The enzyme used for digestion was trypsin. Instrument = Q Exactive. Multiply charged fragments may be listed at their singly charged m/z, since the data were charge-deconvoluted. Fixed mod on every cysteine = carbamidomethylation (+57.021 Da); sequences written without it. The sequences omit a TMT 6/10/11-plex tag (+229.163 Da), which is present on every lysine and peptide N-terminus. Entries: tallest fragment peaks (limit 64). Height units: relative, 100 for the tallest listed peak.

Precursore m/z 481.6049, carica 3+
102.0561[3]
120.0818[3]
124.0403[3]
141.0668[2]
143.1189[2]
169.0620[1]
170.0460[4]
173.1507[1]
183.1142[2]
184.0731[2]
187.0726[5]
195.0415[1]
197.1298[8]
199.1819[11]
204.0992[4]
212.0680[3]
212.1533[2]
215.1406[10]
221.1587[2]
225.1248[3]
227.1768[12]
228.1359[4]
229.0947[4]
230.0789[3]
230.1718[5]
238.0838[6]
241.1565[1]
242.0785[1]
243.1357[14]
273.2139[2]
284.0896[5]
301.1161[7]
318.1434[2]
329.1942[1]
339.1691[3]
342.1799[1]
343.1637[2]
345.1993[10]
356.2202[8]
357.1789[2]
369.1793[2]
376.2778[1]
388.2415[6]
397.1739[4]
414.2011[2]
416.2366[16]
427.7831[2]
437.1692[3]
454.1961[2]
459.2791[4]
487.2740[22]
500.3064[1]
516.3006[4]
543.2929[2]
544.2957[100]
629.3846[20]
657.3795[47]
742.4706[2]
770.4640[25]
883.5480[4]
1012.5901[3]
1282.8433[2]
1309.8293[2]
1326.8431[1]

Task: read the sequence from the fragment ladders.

The precursor m/z of 481.6049 at charge 3+ translates to a neutral mass of 1441.793 Da.

Take a proton (1.007) as the start and read the b series from the N-terminus:
b1 345.1993: +344.1920 = D with the terminal +229.16
b2 416.2366: +71.0373 = A
b3 487.2740: +71.0374 = A
b4 544.2957: +57.0217 = G
b5 657.3795: +113.0838 = L/I
b6 770.4640: +113.0845 = L/I
b7 883.5480: +113.0840 = L/I
b8 1012.5901: +129.0421 = E
From the final b ion to the full peptide (MH+, water subtracted): 412.20 = a gap that this step does not resolve

Putting the steps together: DAAGLLLE{412.20}. This is not a full sequence. L stands for leucine or isoleucine, which have the same mass.

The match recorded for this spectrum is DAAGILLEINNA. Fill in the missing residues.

- INNA: calculated 412.207, observed 412.20
The whole peptide comes to 1441.798 Da, against 1441.793 measured.

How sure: confident
Assigned peaks:
102.06  E immonium
187.07  y2-NH3
199.18  internal IL-CO
204.10  y2
215.14  internal LE-CO
225.12  internal LE-H2O
227.18  internal IL
228.14  internal IN
229.09  internal NN
230.17  cleaved tag
243.14  internal LE
301.12  y3-NH3
318.14  y3
339.17  internal EIN-H2O
342.18  internal INN
345.20  b1
356.22  internal LLE
357.18  internal EIN
388.24  a2
414.20  y4-NH3
416.24  b2
459.28  a3
487.27  b3
516.30  a4
544.30  b4
629.38  a5
657.38  b5
742.47  a6
770.46  b6
883.55  b7
1012.59  b8